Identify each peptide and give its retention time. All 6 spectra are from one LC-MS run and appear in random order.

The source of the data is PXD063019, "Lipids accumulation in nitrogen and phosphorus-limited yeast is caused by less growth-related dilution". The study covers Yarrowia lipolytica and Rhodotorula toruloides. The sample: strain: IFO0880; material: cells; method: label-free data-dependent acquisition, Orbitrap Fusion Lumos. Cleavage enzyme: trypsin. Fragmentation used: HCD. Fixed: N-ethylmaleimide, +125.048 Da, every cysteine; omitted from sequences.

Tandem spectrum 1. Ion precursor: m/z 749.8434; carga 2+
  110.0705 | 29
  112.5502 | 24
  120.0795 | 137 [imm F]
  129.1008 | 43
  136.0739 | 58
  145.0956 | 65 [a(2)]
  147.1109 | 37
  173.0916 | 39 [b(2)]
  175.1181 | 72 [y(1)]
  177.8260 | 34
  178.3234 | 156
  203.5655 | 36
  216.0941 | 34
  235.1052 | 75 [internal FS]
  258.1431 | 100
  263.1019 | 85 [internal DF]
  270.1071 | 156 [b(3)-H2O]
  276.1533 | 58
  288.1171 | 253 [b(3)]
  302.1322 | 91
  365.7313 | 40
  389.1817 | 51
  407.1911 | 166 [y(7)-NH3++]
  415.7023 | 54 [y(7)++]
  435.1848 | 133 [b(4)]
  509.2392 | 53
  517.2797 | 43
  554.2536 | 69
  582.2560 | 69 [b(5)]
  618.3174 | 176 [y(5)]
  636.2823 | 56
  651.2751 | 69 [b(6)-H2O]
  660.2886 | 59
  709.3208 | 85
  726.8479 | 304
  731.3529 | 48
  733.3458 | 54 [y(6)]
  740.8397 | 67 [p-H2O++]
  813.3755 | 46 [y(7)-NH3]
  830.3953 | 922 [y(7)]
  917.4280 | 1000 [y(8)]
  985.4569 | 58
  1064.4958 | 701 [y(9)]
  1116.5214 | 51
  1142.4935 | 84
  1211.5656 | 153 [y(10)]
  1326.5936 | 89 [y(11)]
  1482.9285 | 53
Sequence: ATDFFSPDTVNER
Probability: 0.99
RT (min): 55.0

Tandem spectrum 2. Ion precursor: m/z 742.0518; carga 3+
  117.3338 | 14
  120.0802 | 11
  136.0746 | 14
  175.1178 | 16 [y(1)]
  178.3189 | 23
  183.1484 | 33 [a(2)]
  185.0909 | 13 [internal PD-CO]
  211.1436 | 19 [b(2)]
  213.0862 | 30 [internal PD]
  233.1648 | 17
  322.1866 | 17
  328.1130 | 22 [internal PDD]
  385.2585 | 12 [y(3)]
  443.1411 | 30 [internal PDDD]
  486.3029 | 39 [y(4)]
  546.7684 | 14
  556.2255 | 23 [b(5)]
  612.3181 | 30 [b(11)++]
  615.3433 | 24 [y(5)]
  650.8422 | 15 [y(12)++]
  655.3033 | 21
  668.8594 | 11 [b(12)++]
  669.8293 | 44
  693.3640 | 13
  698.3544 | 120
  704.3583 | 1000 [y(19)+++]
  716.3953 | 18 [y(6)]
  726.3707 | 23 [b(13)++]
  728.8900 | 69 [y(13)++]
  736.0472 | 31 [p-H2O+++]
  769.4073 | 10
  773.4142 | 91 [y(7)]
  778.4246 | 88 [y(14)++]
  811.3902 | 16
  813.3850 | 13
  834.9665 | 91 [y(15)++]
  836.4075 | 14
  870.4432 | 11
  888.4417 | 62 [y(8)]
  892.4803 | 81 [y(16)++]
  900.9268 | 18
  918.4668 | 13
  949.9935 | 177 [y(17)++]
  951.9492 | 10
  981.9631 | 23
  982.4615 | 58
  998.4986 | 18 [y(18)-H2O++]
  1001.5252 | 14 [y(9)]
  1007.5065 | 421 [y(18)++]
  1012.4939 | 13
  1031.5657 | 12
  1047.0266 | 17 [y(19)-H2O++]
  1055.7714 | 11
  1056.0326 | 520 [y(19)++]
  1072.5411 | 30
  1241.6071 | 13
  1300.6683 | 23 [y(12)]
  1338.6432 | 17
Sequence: IPDDDLVRPTTLDGTETPIR
Probability: 0.99
RT (min): 61.8

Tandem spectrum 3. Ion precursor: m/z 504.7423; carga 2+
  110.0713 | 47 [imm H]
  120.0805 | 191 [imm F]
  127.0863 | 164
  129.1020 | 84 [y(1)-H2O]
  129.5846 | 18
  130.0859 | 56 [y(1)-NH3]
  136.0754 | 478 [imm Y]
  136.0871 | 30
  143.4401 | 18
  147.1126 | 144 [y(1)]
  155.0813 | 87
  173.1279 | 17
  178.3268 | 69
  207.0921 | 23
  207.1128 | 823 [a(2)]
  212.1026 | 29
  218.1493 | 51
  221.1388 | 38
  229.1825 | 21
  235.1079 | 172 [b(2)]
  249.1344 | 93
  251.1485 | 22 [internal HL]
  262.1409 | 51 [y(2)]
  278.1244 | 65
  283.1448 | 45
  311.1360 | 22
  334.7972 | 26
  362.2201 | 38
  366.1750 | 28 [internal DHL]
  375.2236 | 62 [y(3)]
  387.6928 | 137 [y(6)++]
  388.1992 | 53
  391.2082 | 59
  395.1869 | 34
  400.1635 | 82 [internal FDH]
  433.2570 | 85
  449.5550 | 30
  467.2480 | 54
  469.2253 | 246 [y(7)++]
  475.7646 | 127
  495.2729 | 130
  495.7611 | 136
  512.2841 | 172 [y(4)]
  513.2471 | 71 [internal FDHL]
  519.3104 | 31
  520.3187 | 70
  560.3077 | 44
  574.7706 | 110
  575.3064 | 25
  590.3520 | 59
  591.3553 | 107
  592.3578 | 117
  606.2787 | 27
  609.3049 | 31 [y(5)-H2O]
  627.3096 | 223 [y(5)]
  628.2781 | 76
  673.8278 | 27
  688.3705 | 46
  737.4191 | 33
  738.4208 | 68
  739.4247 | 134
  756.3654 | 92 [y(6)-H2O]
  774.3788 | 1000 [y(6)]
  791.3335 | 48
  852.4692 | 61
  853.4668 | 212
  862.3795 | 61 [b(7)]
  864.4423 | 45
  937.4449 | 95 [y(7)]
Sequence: AYFDHLDK
Probability: 0.99
RT (min): 35.1

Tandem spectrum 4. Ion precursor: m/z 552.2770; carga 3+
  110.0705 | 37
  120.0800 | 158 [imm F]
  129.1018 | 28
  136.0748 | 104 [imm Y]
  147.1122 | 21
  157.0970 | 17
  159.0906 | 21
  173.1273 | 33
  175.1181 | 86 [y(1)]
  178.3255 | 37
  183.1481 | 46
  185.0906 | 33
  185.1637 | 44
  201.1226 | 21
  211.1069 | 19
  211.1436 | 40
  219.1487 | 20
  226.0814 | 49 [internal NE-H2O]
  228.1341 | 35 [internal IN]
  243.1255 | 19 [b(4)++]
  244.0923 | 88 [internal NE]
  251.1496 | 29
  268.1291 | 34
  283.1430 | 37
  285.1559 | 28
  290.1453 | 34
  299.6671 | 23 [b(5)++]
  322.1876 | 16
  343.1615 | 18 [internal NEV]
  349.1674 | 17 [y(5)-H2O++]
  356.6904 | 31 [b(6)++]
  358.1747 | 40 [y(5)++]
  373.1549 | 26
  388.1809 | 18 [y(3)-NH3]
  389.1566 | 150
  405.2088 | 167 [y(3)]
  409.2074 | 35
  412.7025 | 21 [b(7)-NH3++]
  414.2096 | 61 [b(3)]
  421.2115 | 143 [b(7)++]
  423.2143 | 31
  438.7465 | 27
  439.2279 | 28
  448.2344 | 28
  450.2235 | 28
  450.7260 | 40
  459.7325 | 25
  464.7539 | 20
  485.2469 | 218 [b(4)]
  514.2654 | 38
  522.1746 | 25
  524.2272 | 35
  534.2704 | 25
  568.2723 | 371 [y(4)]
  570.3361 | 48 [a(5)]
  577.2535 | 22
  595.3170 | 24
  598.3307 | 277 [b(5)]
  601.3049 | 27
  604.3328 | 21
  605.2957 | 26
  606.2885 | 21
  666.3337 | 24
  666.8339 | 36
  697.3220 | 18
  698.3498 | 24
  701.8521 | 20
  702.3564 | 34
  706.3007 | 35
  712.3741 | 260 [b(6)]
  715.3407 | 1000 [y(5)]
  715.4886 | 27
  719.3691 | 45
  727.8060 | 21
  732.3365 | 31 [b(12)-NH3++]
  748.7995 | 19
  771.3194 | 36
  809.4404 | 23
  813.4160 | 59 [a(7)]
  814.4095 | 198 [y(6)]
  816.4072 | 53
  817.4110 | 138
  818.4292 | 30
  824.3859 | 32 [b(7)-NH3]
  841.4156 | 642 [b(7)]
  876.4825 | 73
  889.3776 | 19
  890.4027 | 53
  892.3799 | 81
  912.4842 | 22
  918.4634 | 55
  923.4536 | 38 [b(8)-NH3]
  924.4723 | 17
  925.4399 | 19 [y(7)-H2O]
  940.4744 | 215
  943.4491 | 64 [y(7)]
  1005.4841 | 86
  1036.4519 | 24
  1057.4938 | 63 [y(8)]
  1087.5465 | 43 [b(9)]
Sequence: RQEAINEVFYTER
Probability: 0.99
RT (min): 46.7

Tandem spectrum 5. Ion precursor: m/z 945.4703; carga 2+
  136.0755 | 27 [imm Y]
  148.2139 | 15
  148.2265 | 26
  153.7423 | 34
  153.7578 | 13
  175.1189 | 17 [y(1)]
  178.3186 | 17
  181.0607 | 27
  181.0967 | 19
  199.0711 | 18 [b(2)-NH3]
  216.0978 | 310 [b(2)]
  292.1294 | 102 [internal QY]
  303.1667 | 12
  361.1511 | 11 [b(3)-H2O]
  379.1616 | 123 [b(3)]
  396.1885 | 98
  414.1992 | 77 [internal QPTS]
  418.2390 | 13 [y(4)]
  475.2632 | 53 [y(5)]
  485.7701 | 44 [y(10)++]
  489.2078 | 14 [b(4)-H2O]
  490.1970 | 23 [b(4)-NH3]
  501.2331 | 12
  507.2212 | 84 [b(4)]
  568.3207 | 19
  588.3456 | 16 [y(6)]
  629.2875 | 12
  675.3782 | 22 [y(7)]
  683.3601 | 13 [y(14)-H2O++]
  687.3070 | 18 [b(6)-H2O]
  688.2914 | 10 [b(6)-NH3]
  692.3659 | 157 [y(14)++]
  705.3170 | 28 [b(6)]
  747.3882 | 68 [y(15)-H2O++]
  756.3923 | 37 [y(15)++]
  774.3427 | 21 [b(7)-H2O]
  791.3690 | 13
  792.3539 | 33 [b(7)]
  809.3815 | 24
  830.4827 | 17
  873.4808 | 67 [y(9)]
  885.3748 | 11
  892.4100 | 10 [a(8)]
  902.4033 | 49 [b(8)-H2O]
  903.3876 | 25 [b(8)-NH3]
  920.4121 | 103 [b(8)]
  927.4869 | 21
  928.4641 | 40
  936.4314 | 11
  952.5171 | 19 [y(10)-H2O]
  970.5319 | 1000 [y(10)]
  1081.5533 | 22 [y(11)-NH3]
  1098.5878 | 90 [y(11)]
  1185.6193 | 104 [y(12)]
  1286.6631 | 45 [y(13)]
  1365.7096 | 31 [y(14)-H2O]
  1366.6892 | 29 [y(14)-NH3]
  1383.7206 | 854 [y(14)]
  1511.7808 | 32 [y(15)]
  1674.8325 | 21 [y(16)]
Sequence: SQYQPTSQPPTSLGTAAR
Probability: 0.99
RT (min): 40.4

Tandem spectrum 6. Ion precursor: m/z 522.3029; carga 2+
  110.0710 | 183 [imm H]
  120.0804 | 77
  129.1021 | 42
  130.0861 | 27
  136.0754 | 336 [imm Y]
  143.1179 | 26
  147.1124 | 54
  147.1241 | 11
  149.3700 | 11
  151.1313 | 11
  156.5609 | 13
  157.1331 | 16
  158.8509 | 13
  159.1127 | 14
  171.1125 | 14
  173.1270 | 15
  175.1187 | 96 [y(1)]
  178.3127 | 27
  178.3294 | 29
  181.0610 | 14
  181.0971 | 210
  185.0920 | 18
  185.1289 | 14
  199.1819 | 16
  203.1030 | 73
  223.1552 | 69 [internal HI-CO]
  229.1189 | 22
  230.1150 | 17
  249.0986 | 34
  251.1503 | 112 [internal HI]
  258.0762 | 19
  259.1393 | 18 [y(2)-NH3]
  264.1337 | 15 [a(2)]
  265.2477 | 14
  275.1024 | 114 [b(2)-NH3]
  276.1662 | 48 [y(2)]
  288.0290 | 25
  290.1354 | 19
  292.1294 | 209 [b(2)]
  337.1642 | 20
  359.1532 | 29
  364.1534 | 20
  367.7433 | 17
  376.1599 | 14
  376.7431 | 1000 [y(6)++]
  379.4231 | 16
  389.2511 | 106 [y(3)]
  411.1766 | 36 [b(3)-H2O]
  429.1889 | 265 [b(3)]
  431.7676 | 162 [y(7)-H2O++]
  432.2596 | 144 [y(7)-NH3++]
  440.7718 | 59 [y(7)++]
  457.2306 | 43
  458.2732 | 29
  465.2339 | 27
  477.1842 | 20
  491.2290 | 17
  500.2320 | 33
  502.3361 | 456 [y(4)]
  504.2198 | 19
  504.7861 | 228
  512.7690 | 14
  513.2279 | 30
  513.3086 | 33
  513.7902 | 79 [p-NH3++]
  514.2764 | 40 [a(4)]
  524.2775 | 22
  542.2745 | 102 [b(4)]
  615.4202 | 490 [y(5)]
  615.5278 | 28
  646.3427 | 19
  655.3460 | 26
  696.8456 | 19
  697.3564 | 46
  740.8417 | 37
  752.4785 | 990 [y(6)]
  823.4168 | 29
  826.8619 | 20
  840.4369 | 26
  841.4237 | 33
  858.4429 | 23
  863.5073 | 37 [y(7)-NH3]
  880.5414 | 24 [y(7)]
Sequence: YQHILLTR
Probability: 0.99
RT (min): 35.8